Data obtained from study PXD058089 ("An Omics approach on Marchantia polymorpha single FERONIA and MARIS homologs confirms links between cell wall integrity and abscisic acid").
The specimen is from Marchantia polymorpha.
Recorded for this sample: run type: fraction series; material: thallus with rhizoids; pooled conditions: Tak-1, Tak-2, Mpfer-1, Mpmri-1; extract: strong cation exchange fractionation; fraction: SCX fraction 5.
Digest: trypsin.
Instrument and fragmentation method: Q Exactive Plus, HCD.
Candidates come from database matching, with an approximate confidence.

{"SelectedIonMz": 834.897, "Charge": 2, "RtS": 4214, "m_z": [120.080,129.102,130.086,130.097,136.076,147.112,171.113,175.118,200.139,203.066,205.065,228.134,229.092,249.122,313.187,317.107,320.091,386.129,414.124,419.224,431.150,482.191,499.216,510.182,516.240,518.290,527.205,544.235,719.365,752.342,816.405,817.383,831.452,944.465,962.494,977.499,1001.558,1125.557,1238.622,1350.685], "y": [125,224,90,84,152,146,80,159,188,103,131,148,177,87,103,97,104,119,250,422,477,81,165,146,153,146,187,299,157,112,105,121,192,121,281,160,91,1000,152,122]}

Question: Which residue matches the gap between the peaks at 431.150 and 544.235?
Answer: Difference 113.085, in line with leucine or isoleucine (L/I) (residue mass 113.084).

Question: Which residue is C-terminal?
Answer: K (lysine).

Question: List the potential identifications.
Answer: SDNNIYEPAFVSANK
Est. probability: 0.99

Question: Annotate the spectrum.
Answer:
| m/z | ion |
|---|---|
| 120.080 | imm F |
| 129.102 | y1-H2O |
| 130.086 | y1-NH3 |
| 136.076 | imm Y |
| 147.112 | y1 |
| 200.139 | internal NI-CO |
| 203.066 | b2 |
| 228.134 | internal NI |
| 229.092 | internal NN |
| 317.107 | b3 |
| 414.124 | b4-NH3 |
| 419.224 | y4 |
| 431.150 | b4 |
| 516.240 | a5 |
| 518.290 | y5 |
| 527.205 | b5-NH3 |
| 544.235 | b5 |
| 719.365 | y7-NH3 |
| 962.494 | y9 |
| 1125.557 | y10 |
| 1238.622 | y11 |

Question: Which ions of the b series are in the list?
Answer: b2, b3, b4 and b5.

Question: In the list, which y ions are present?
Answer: y1, y4, y5, y9, y10 and y11.

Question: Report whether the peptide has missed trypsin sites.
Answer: Zero missed sites.